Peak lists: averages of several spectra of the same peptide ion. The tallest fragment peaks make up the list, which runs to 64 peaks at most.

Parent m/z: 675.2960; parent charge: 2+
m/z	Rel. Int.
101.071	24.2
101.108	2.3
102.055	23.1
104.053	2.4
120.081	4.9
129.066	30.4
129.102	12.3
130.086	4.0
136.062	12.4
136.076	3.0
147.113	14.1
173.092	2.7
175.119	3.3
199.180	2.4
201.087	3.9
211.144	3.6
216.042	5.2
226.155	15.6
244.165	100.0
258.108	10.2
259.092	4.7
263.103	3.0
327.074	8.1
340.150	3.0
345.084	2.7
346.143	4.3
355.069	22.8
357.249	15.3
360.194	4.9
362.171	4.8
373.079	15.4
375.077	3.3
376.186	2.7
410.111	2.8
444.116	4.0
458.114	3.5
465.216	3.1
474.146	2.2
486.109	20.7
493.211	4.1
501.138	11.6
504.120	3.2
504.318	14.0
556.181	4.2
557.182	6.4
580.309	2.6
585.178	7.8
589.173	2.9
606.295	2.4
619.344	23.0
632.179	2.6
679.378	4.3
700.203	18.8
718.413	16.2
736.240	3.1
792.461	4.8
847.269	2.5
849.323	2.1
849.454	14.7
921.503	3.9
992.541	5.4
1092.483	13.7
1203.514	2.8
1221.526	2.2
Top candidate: GAEY(ph)MVDFLPK
Confidence: 0.99
Formula: C59H89N12O20PS
Calculated mass: 1348.5774 Da
Source protein: Nitrogen regulatory protein P-II 1 (glnB, P0A9Z1)
Annotation: 147.113 is y(1), 244.165 is y(2), 357.249 is y(3), 504.318 is y(4), 619.344 is y(5), 718.413 is y(6), 849.454 is y(7), 1092.483 is y(8), 1221.526 is y(9), 129.066 is b(2), 258.108 is b(3), 501.138 is b(4), 632.179 is b(5), 129.102 is y(1)-H2O, 130.086 is y(1)-NH3, 226.155 is y(2)-H2O, 101.071 is a(2), 173.092 is internal AE-CO, 201.087 is internal AE, 211.144 is internal LP, 263.103 is internal DF, 345.084 is internal EY(ph)-CO, 346.143 is internal MVD, 355.069 is internal EY(ph)-H2O, 362.171 is internal VDF, 373.079 is internal EY(ph), 375.077 is internal Y(ph)M, 376.186 is internal DFL, 444.116 is internal AEY(ph), 474.146 is internal Y(ph)MV, 486.109 is internal EY(ph)M-H2O, 493.211 is internal MVDF, 504.120 is internal EY(ph)M, 589.173 is internal Y(ph)MVD, 101.108 is imm K, 102.055 is imm E, 104.053 is imm M, 120.081 is imm F, 136.076 is imm Y, 216.042 is imm Y(ph)

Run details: This sample is of Escherichia coli origin. Fragmentation mode: HCD.